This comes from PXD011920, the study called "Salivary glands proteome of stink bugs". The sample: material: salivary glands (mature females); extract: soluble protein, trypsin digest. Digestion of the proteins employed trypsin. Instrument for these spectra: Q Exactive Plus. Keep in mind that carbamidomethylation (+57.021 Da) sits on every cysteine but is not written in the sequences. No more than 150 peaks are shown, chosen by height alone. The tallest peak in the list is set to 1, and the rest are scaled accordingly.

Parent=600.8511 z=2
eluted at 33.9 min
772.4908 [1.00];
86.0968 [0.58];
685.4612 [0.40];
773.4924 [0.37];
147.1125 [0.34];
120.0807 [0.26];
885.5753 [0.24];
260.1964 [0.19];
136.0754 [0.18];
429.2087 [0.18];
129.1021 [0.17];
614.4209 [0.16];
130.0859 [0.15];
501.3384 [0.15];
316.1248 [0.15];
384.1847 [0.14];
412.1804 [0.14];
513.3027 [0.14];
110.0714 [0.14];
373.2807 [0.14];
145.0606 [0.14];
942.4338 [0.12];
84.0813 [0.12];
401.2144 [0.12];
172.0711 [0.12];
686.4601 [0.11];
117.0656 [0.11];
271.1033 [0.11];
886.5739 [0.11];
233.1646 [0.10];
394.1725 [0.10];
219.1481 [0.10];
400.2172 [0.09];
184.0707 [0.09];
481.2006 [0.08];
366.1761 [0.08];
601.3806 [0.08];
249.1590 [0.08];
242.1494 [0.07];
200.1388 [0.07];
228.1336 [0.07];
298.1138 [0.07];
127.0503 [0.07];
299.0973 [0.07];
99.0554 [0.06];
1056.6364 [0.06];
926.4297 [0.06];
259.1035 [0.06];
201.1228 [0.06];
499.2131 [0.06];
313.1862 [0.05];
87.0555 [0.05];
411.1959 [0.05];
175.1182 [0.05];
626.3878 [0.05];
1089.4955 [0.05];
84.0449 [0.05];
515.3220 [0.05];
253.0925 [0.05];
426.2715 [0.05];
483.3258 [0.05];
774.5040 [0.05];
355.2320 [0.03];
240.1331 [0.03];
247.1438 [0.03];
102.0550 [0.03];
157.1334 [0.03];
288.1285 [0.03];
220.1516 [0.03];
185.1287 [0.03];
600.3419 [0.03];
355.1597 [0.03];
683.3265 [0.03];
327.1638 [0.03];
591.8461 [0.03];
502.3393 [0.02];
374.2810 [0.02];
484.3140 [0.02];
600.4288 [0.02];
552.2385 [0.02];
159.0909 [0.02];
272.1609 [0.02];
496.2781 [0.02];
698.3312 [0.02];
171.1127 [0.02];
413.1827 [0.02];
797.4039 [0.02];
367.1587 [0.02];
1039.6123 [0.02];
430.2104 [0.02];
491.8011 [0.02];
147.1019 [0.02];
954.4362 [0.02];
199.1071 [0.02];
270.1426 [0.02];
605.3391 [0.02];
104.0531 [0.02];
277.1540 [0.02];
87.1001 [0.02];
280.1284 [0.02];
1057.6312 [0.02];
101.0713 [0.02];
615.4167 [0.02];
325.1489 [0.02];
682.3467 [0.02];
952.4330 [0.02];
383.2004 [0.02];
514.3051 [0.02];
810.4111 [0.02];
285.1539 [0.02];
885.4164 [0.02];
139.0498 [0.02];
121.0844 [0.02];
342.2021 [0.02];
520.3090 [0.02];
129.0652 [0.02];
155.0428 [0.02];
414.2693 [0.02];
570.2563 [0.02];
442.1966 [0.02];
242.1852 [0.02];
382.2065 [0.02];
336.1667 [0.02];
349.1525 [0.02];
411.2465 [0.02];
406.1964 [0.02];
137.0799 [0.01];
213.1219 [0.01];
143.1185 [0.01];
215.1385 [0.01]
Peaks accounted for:
- y1 +K, 147.1125
- y2 +I, 260.1964
- y3 +I, 373.2807
- y4 +Q, 501.3384
- y5 +I, 614.4209
- y6 +A, 685.4612
- y7 +S, 772.4908
- y8 +L, 885.5753
- y10 +GN, 1056.6364
- b2 +GS, 145.0606
- b4 +GN, 316.1248
- b5 +L, 429.2087
- y1-H2O, 129.1021
- y1-NH3, 130.0859
- y2-H2O, 242.1852
- y4-H2O, 483.3258
- y4-NH3, 484.3140
- y9-NH3^2, 491.8011
- y10-NH3, 1039.6123
- y10-NH3^2, 520.3090
- b2-H2O, 127.0503
- b3-H2O, 184.0707
- b4-H2O, 298.1138
- b4-NH3, 299.0973
- b5-H2O, 411.1959
- b5-NH3, 412.1804
- b6-NH3, 499.2131
- b7-NH3, 570.2563
- b8-H2O, 682.3467
- b9-H2O, 810.4111
- a2, 117.0656
- a4, 288.1285
- a5, 401.2144
- parent-H2O^2, 591.8461
- internal AI-CO, 157.1334
- internal GN, 172.0711
- internal AI, 185.1287
- internal NL-CO, 200.1388
- internal LS, 201.1228
- internal NL, 228.1336
- internal IQ, 242.1494
- internal SGN, 259.1035
- internal LSA, 272.1609
- internal GNL, 285.1539
- internal AIQ, 313.1862
- internal IQI, 355.2320
- internal SAIQ, 400.2172
- internal AIQI, 426.2715
- immonium Q-NH3, 84.0449
- immonium K-NH3, 84.0813
- immonium L/I, 86.0968
- immonium N, 87.0555
- immonium Q, 101.0713
- immonium L/I+i, 87.1001
- y3+i, 374.2810
- b5-NH3+i, 413.1827
- b5+i, 430.2104
- y4+i, 502.3393
- y6+i, 686.4601
- y7+i, 773.4924
- y8+i, 886.5739
- y10+i, 1057.6312
ID: GSGNLSAIQIIK
Certainty: 0.99
Mods: none
Formula: C52H93N15O17
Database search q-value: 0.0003
Measured neutral mass: 1199.688 Da